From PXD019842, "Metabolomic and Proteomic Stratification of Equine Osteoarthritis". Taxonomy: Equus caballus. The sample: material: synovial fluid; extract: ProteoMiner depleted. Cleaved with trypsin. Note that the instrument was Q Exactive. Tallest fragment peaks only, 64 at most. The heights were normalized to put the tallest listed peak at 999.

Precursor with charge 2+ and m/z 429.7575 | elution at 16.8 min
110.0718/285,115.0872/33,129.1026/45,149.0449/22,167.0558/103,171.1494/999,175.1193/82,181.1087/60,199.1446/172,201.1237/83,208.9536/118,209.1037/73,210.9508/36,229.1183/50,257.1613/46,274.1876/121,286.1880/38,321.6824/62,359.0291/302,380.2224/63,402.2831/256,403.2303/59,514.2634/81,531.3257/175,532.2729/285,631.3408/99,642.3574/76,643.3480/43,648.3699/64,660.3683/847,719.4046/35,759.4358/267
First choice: VVEEVRK - 50%; else VVEEKVR - 25%; else other - 25%
Different peptides fit this precursor.
Fragment assignments (top candidate): 129.1026 y1-H2O; 171.1494 a2; 199.1446 b2; 201.1237 int VE-CO; 229.1183 int VE; 257.1613 y4-H2O²⁺; 286.1880 y2-NH3; 321.6824 y5-H2O²⁺; 380.2224 y6²⁺; 402.2831 y3; 514.2634 int EEVR; 531.3257 y4; 642.3574 y5-H2O; 643.3480 y5-NH3; 660.3683 y5; 759.4358 y6